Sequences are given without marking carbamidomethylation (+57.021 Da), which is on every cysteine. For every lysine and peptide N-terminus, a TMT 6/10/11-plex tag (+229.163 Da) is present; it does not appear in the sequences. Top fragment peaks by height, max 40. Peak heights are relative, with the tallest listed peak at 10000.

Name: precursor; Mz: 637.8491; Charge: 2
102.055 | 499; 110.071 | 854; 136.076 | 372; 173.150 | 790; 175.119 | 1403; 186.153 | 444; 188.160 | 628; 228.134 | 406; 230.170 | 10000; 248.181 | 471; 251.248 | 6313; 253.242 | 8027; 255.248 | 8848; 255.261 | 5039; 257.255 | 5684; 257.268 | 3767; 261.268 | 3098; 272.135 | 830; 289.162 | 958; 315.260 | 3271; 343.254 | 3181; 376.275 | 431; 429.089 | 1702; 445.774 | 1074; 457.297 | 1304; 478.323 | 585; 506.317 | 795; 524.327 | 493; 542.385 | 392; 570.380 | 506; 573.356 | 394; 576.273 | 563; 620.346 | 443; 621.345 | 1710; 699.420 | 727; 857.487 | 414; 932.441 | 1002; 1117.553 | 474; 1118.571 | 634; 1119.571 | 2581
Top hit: INLETGENR
Confidence in the match: 99%
Modified residues: only the fixed ones
Calculated mass: 1273.6829 Da
Mass error: +0.6 ppm
Explained intensity: 31%
Protein match: Low density lipoprotein receptor-related protein 1Ab (A0A3Q2CY79)
Location: 2012-2020
Taxon: Cyprinodon variegatus
Neutral mass: 1273.684 Da
Fragment ions: 175.12: y1, 289.16: y2, 576.27: y5, 932.44: y8, 343.25: b1, 457.30: b2, 570.38: b3, 699.42: b4, 857.49: b6, 272.14: y2-NH3, 315.26: a1, 542.39: a3, 102.06: imm E, 230.17: tag ion

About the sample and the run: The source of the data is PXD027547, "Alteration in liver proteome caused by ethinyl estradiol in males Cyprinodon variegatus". In terms of species, the sample is from Cyprinodon variegatus. Conditions of this sample: run type: fraction series; material: liver; sex: male; TMT mix: 5 ethinyl estradiol 100 ng/L pools and 5 solvent control (DMSO) pools; time: 7 days exposure. Peptides were produced with trypsin as the protease. Data acquired on LTQ Orbitrap Elite.